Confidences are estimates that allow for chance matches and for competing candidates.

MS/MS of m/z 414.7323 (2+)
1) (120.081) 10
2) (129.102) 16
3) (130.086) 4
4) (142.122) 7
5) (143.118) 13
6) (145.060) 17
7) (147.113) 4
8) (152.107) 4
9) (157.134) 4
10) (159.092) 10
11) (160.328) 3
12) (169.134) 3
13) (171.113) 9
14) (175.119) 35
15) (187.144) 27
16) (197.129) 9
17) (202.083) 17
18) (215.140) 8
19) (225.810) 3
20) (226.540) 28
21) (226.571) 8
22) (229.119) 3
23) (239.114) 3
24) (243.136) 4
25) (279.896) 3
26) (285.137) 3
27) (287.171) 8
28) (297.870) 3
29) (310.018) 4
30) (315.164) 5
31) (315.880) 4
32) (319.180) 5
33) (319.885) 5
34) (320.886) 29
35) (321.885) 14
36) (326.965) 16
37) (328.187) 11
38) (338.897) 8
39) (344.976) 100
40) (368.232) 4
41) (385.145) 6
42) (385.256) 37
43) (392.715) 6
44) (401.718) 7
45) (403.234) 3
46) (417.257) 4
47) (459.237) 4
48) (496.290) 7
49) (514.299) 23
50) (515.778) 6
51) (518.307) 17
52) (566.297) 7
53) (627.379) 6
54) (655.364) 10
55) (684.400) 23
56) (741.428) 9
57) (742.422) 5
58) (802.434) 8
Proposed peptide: SGGLEPLR
Confidence in the match: high
Theoretical neutral mass: 827.4501 Da | Precursor error: -0.1 ppm | Share of listed intensity explained: 29% | Backbone bonds with an ion: 6 of 7 | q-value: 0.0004
Ions assigned:
1) (120.081) 10 [n/a]
2) (129.102) 16 [n/a]
3) (130.086) 4 [n/a]
4) (142.122) 7 [n/a]
5) (143.118) 13 [n/a]
6) (145.060) 17 [b2]
7) (147.113) 4 [n/a]
8) (152.107) 4 [n/a]
9) (157.134) 4 [n/a]
10) (159.092) 10 [n/a]
11) (160.328) 3 [n/a]
12) (169.134) 3 [n/a]
13) (171.113) 9 [n/a]
14) (175.119) 35 [y1]
15) (187.144) 27 [n/a]
16) (197.129) 9 [n/a]
17) (202.083) 17 [b3]
18) (215.140) 8 [n/a]
19) (225.810) 3 [n/a]
20) (226.540) 28 [n/a]
21) (226.571) 8 [n/a]
22) (229.119) 3 [n/a]
23) (239.114) 3 [n/a]
24) (243.136) 4 [n/a]
25) (279.896) 3 [n/a]
26) (285.137) 3 [n/a]
27) (287.171) 8 [a4]
28) (297.870) 3 [n/a]
29) (310.018) 4 [n/a]
30) (315.164) 5 [b4]
31) (315.880) 4 [n/a]
32) (319.180) 5 [n/a]
33) (319.885) 5 [n/a]
34) (320.886) 29 [n/a]
35) (321.885) 14 [n/a]
36) (326.965) 16 [n/a]
37) (328.187) 11 [n/a]
38) (338.897) 8 [n/a]
39) (344.976) 100 [n/a]
40) (368.232) 4 [y3-NH3]
41) (385.145) 6 [n/a]
42) (385.256) 37 [y3]
43) (392.715) 6 [n/a]
44) (401.718) 7 [n/a]
45) (403.234) 3 [n/a]
46) (417.257) 4 [n/a]
47) (459.237) 4 [n/a]
48) (496.290) 7 [y4-H2O]
49) (514.299) 23 [y4]
50) (515.778) 6 [n/a]
51) (518.307) 17 [n/a]
52) (566.297) 7 [n/a]
53) (627.379) 6 [y5]
54) (655.364) 10 [n/a]
55) (684.400) 23 [y6]
56) (741.428) 9 [y7]
57) (742.422) 5 [n/a]
58) (802.434) 8 [n/a]
Another precursor seems to contribute: LTLDFHTNKR [z=3] - b2 215.140, y3 417.257, y4 518.307, y5 655.364, y6 802.434

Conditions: The sample was sourced from Fomitopsis pinicola. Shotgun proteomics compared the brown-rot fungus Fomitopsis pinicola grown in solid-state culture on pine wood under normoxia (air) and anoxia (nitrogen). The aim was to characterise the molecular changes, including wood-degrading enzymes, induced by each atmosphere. The protease here was trypsin. Tandem mass spectra were obtained on Orbitrap Exploris 480.